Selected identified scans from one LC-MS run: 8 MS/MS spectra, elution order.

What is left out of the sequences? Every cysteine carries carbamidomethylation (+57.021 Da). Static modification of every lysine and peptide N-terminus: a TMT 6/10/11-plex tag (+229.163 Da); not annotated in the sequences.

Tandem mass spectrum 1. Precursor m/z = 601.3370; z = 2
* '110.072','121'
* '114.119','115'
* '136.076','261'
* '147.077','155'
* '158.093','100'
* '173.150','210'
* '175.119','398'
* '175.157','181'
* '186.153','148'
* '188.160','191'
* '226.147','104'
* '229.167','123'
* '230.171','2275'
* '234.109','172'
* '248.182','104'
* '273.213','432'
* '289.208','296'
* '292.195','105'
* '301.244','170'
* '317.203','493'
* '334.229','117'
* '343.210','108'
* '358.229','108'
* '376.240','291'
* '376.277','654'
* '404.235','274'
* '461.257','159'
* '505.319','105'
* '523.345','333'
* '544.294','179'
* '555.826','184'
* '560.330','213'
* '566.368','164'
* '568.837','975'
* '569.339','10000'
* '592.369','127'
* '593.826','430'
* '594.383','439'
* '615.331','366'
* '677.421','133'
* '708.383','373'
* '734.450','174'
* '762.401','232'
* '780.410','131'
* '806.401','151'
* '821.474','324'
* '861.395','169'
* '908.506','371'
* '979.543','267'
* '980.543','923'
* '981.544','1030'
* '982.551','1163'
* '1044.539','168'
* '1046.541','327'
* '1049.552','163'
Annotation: y1 376.277 | y2 523.345 | y3 594.383 | b1 317.203 | b2 404.235 | b3 461.257 | y4-CH4SO 677.421 | y6-CH4SO 821.474 | b4-CH4SO 544.294 | b5-CH4SO 615.331 | b6-CH4SO 762.401 | a1 289.208 | a2 376.240 | prec-CH4SO²⁺ 569.339 | cleaved tag 230.171
Best match: SSGM(+15.99)AFK [90%]
Elemental formula: C47[13C]8H90N10[15N]2O15S
Calculated monoisotopic mass: 1200.6578 Da
Mass error: +1.3 ppm
Intensity explained: 60%
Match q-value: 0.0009
Protein match: Transgelin (TAGLN, A0A669BAB9)
Residues the ladder does not order: none

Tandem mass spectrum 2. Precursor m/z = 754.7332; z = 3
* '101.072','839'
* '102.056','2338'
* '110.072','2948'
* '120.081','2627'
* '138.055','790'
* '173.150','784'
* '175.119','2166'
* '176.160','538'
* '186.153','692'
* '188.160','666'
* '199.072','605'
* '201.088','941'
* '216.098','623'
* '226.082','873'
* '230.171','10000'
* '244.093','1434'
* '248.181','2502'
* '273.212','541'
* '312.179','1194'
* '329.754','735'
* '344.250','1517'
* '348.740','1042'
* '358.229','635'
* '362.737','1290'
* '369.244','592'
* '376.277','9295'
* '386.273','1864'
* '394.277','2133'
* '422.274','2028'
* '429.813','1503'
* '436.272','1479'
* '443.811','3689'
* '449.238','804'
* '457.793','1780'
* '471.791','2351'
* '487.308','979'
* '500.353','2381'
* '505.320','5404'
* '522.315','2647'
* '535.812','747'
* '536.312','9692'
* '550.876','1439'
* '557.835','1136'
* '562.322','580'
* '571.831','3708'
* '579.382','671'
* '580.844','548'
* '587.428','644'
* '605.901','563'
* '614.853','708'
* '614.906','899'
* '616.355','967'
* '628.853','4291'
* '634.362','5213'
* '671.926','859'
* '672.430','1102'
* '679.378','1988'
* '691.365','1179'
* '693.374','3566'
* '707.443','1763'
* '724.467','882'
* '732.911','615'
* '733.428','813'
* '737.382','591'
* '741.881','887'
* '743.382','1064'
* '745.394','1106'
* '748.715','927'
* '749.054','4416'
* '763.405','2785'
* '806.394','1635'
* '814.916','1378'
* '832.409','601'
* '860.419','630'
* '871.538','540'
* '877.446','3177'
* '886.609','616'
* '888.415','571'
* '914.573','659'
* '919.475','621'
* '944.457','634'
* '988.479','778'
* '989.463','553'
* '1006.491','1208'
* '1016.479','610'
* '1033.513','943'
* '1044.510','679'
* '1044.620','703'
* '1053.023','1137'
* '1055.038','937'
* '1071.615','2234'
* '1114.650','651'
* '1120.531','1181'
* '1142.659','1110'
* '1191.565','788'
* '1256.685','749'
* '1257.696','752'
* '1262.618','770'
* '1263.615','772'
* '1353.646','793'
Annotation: y1 376.277 | y2 505.320 | y3 634.362 | y4 763.405 | y5 877.446 | y6 1006.491 | y7 1120.531 | y8 1191.565 | b1 386.273 | b4 724.467 | b4²⁺ 362.737 | b5 871.538 | b5²⁺ 436.272 | b6²⁺ 471.791 | b7 1071.615 | b7²⁺ 536.312 | b8 1142.659 | b8²⁺ 571.831 | b9²⁺ 628.853 | b10²⁺ 693.374 | b12²⁺ 814.916 | y2-H2O 487.308 | y3-H2O 616.355 | y4-H2O 745.394 | y5-NH3 860.419 | y6-H2O 988.479 | y6-NH3 989.463 | b3-NH3 579.382 | b4-NH3 707.443 | b11-NH3²⁺ 741.881 | prec-NH3³⁺ 749.054 | internal AE 201.088 | internal NE-CO 216.098 | internal NE-H2O 226.082 | internal NE 244.093 | Q immonium 101.072 | E immonium 102.056 | F immonium 120.081 | cleaved tag 230.171
Best match: RPLQFAEANENEEEK [99%]
Elemental formula: C92[13C]8H158N24[15N]2O33
Calculated monoisotopic mass: 2261.1694 Da
Mass error: +3.7 ppm
Intensity explained: 59%
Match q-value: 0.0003
Protein match: Calpain, small subunit 1 b (CAPNS1, I3IY74)
Residues the ladder does not order: P2-Q4

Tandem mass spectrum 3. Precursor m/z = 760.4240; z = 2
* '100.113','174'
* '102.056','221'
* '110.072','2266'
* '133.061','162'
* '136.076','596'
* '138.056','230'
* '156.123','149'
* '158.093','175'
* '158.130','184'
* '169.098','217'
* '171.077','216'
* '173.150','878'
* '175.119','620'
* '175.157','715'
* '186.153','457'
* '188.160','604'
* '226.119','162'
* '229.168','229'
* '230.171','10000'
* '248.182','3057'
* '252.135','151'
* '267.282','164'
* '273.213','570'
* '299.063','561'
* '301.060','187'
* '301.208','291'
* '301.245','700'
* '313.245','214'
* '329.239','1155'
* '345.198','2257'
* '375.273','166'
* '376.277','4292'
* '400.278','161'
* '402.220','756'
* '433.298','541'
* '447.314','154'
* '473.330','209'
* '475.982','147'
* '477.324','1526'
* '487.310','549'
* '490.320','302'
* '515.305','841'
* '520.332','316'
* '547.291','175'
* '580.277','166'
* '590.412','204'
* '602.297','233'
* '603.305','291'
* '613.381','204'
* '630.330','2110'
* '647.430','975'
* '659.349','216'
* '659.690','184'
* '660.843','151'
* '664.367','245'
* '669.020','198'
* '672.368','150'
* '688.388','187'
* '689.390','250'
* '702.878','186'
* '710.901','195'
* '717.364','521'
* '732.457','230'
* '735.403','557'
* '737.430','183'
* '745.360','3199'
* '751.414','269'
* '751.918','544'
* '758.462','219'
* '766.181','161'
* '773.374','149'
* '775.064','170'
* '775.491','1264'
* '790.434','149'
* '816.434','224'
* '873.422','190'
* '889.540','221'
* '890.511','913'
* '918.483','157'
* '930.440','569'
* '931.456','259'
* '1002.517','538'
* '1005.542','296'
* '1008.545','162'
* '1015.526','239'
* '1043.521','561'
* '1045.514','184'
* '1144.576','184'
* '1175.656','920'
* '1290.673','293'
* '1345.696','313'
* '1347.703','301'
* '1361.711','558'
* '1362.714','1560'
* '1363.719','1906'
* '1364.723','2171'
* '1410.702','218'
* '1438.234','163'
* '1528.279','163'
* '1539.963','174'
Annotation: y1 376.277 | y2 477.324 | y3 590.412 | y4 647.430 | y5 775.491 | y6 890.511 | y7 1005.542 | y9 1175.656 | b1 345.198 | b2 402.220 | b3 515.305 | b4 630.330 | b5 745.360 | b6 873.422 | b7 930.440 | b8 1043.521 | b9 1144.576 | y5-NH3 758.462 | a3 487.310 | a5 717.364 | a8 1015.526 | prec-H2O²⁺ 751.414 | prec-NH3²⁺ 751.918 | cleaved tag 230.171
Best match: DGLDDQGLTK [99%]
Elemental formula: C59[13C]8H112N14[15N]2O23
Calculated monoisotopic mass: 1518.8295 Da
Mass error: +2.6 ppm
Intensity explained: 51%
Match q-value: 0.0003
Protein match: Polypyrimidine tract binding protein 2b (PTBP2, A0A669DUI4)
Residues the ladder does not order: none

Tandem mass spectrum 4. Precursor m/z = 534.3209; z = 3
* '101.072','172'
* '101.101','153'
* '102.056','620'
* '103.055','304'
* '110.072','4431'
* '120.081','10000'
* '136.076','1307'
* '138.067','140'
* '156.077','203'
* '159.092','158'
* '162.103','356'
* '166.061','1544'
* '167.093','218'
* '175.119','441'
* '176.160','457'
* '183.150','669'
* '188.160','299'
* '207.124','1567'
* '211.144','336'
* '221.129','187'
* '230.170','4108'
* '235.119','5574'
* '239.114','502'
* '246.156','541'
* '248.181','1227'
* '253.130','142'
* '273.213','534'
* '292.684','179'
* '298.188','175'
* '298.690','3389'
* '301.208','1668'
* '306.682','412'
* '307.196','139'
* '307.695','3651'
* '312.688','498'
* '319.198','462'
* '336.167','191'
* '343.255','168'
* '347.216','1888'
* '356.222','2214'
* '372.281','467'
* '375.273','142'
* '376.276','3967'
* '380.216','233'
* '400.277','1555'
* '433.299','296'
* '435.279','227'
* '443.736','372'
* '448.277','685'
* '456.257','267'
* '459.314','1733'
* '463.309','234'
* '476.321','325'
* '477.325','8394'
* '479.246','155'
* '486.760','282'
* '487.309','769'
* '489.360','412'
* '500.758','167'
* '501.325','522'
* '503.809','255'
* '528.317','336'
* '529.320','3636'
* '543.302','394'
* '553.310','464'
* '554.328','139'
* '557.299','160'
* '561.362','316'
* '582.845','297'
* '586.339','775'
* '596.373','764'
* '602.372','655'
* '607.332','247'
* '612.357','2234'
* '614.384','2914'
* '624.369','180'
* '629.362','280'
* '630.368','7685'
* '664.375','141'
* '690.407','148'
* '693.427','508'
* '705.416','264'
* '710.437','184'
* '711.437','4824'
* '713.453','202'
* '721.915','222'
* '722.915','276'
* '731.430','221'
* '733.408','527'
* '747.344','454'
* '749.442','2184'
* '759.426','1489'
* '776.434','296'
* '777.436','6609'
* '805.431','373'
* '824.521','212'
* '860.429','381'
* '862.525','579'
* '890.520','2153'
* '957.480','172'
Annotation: y1 376.276 | y2 477.325 | y3 614.384 | y3²⁺ 307.695 | y4 711.437 | y4²⁺ 356.222 | y5 824.521 | b1 301.208 | b2 400.277 | b3 529.320 | b4 630.368 | b5 777.436 | b6 890.520 | y2-H2O 459.314 | y3-H2O 596.373 | y3-H2O²⁺ 298.690 | y4-H2O 693.427 | y4-H2O²⁺ 347.216 | b4-H2O 612.357 | b5-H2O 759.426 | a1 273.213 | a2 372.281 | a3 501.325 | a4 602.372 | a5 749.442 | a6 862.525 | prec-H2O³⁺ 528.317 | internal LP-CO 183.150 | internal PH-CO 207.124 | internal LP 211.144 | internal PH 235.119 | internal HT 239.114 | internal PHT 336.167 | E immonium 102.056 | H immonium 110.072 | F immonium 120.081 | cleaved tag 230.170
Best match: AVETFLPHTK [99%]
Elemental formula: C69[13C]8H123N15[15N]2O19
Calculated monoisotopic mass: 1599.9390 Da
Mass error: +1.2 ppm
Intensity explained: 81%
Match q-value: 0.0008
Protein match: Sodium/potassium-transporting ATPase subunit beta (atp1b1b, A0A669B0P0)
Residues the ladder does not order: none

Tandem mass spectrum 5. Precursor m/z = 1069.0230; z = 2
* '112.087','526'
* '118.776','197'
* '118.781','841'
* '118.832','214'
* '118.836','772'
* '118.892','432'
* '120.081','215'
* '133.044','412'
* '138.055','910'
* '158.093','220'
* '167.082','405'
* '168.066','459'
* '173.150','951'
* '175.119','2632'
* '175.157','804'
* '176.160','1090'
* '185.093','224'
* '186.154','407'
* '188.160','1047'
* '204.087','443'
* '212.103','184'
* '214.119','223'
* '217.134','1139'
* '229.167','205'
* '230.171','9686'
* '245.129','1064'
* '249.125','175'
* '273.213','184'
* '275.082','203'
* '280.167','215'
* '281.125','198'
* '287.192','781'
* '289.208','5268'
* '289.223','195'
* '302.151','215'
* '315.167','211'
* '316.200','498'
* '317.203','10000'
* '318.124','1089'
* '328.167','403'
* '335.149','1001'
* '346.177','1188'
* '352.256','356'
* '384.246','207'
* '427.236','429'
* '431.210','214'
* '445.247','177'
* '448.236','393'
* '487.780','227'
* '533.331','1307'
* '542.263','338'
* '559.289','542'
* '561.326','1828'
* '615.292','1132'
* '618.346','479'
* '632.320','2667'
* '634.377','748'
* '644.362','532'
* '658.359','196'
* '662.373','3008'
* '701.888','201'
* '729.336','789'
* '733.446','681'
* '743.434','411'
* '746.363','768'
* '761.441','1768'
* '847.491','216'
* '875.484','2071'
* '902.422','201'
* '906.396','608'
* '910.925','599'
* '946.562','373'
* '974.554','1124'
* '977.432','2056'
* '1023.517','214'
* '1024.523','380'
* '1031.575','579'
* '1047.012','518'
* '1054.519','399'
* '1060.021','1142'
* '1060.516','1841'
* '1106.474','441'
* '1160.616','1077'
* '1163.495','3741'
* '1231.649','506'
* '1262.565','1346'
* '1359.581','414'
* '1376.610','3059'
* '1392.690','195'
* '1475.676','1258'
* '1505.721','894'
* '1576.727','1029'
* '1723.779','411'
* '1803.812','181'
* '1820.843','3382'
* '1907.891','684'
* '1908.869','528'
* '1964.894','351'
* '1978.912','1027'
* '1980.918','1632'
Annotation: y1 175.119 | y2 335.149 | y3 448.236 | y5 632.320 | y6 746.363 | y7 906.396 | y8 977.432 | y9 1106.474 | y10 1163.495 | y11 1262.565 | y12 1376.610 | y13 1475.676 | y14 1576.727 | y15 1723.779 | y16 1820.843 | y16²⁺ 910.925 | b1 317.203 | b3 561.326 | b4 662.373 | b5 761.441 | b6 875.484 | b7 974.554 | b8 1031.575 | b9 1160.616 | b10 1231.649 | b12 1505.721 | y1-NH3 158.093 | y2-NH3 318.124 | y3-NH3 431.210 | y5-NH3 615.292 | y6-NH3 729.336 | y12-NH3 1359.581 | y16-NH3 1803.812 | y16-NH3²⁺ 902.422 | b4-H2O 644.362 | b5-H2O 743.434 | a1 289.208 | a3 533.331 | a4 634.377 | a5 733.446 | a6 847.491 | a7 946.562 | prec-H2O²⁺ 1060.021 | prec-NH3²⁺ 1060.516 | internal PS-H2O 167.082 | internal PS 185.093 | internal NP 212.103 | internal VN 214.119 | internal PF-CO 217.134 | internal PF 245.129 | internal FT 249.125 | internal CN 275.082 | internal TVN 315.167 | internal PFT-H2O 328.167 | internal PFT 346.177 | internal PFTV 445.247 | internal PFTVN 559.289 | internal PFTVNV 658.359 | R-NH3 immonium 112.087 | F immonium 120.081 | C(cam) immonium 133.044 | cleaved tag 230.171
Best match: SPFTVNVGEACNPSLCR [99%]
Elemental formula: C87[13C]4H146N25[15N]O29S2
Calculated monoisotopic mass: 2136.0295 Da
Mass error: +0.9 ppm
Intensity explained: 81%
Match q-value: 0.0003
Protein match: Filamin A (flna, I3KN85)
Residues the ladder does not order: P13-S14

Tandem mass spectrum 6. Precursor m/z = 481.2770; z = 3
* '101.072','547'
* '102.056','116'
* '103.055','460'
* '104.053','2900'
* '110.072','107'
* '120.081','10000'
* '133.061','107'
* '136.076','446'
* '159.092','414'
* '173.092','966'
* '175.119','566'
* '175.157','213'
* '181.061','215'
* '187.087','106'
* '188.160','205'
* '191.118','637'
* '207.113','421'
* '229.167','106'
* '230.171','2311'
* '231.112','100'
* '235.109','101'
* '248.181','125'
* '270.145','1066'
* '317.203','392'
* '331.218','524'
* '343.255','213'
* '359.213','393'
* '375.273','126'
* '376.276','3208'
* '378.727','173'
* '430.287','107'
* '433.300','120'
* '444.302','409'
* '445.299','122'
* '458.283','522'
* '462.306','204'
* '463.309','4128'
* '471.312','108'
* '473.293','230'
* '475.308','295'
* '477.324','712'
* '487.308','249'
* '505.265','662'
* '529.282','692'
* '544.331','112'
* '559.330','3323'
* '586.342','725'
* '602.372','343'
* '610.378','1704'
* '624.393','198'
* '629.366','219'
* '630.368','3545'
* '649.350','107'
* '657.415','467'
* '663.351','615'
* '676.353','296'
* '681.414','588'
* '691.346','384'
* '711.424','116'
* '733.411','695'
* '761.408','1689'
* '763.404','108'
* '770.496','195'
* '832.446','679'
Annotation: y1 376.276 | y2 463.309 | y3 610.378 | y4 681.414 | b1 331.218 | b2 444.302 | b3 559.330 | b4 630.368 | b5 761.408 | b6 832.446 | y2-H2O 445.299 | a4 602.372 | a5 733.411 | internal FS-CO 207.113 | internal FS 235.109 | M immonium 104.053 | F immonium 120.081 | cleaved tag 230.171
Best match: TLDAMAFSK [99%]
Elemental formula: C59[13C]8H110N12[15N]2O18S
Calculated monoisotopic mass: 1440.8052 Da
Mass error: +2.7 ppm
Intensity explained: 71%
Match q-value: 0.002
Protein match: Beta-hexosaminidase (HEXA, A0A669E6Y1)
Residues the ladder does not order: none

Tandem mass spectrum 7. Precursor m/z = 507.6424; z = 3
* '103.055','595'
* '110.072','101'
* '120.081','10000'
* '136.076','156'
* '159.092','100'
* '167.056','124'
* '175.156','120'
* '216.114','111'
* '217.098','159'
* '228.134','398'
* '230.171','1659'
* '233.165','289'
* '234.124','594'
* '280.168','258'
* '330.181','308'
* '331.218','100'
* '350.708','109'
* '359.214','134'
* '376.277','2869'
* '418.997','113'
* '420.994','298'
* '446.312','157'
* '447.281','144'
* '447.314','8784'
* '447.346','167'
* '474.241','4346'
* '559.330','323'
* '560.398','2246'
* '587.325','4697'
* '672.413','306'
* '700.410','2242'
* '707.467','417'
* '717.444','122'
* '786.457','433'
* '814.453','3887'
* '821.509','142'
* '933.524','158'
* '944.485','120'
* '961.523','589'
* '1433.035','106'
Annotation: y1 376.277 | y2 447.314 | y3 560.398 | y4 707.467 | y5 821.509 | b1 359.214 | b2 474.241 | b3 587.325 | b4 700.410 | b5 814.453 | b6 961.523 | a1 331.218 | a3 559.330 | a4 672.413 | a5 786.457 | a6 933.524 | internal LN 228.134 | F immonium 120.081 | cleaved tag 230.171
Best match: EDILNFLAK [99%]
Elemental formula: C65[13C]8H119N13[15N]2O19
Calculated monoisotopic mass: 1519.9016 Da
Mass error: +2.5 ppm
Intensity explained: 91%
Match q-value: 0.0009
Protein match: Dihydrolipoamide acetyltransferase component of pyruvate dehydrogenase complex (DBT, A0A669DVE3)
Residues the ladder does not order: none

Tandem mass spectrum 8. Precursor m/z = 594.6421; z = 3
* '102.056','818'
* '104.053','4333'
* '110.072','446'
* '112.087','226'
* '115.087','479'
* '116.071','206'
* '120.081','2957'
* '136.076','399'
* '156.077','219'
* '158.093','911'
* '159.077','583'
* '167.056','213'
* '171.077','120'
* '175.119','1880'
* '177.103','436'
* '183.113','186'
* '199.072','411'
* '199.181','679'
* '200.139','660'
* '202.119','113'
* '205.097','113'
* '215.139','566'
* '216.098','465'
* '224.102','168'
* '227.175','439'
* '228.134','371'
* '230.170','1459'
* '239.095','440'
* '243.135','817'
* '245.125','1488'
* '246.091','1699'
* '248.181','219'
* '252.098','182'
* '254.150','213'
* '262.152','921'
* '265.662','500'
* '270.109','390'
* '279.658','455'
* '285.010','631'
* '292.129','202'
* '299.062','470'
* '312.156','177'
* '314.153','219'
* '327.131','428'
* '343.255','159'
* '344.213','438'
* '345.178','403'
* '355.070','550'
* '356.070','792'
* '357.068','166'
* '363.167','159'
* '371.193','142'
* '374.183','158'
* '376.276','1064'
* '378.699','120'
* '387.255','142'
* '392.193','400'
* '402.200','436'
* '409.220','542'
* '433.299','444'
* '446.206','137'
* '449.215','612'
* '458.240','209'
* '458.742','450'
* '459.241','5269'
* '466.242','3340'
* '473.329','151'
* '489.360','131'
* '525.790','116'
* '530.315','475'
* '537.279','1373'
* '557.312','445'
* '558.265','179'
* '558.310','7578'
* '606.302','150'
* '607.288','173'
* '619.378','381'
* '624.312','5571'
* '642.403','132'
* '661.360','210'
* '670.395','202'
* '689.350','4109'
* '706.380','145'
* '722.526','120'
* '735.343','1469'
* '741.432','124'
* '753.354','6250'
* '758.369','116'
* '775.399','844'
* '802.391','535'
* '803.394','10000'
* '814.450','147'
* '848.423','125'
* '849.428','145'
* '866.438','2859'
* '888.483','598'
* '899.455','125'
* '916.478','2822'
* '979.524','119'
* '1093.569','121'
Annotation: y1 175.119 | y2 262.152 | y3 409.220 | y4 466.242 | y5 537.279 | y6 624.312 | y7 753.354 | y8 866.438 | y9 979.524 | y10 1093.569 | b1 344.213 | b2 459.241 | b3 558.310 | b4 689.350 | b5 803.394 | b6 916.478 | y1-NH3 158.093 | y2-NH3 245.125 | y3-NH3 392.193 | y4-NH3 449.215 | y6-H2O 606.302 | y6-NH3 607.288 | y7-H2O 735.343 | y8-H2O 848.423 | b6-NH3 899.455 | a3 530.315 | a4 661.360 | a5 775.399 | a6 888.483 | internal SA 159.077 | internal GF-CO 177.103 | internal LL-CO 199.181 | internal NL-CO 200.139 | internal GF 205.097 | internal LE-CO 215.139 | internal SAG 216.098 | internal LL 227.175 | internal NL 228.134 | internal LE 243.135 | internal MN 246.091 | internal GFS 292.129 | internal SAGF 363.167 | E immonium 102.056 | M immonium 104.053 | R-NH3 immonium 112.087 | F immonium 120.081 | cleaved tag 230.170
Best match: NDVMNLLESAGFSR [99%]
Elemental formula: C73[13C]4H125N20[15N]O25S
Calculated monoisotopic mass: 1780.8981 Da
Mass error: +3.6 ppm
Intensity explained: 83%
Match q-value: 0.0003
Protein match: Structural maintenance of chromosomes protein (SMC3, A0A669ERU6)
Residues the ladder does not order: none

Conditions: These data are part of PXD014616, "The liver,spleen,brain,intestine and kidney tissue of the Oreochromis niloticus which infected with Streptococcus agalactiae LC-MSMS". The material is from Oreochromis niloticus niloticus. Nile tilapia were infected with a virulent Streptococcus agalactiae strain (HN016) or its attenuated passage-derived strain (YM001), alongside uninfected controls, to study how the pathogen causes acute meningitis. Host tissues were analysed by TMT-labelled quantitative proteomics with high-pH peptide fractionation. Conditions of this sample: fraction: 5. The protease used was trypsin. Instrument: Q Exactive (fragmentation by HCD).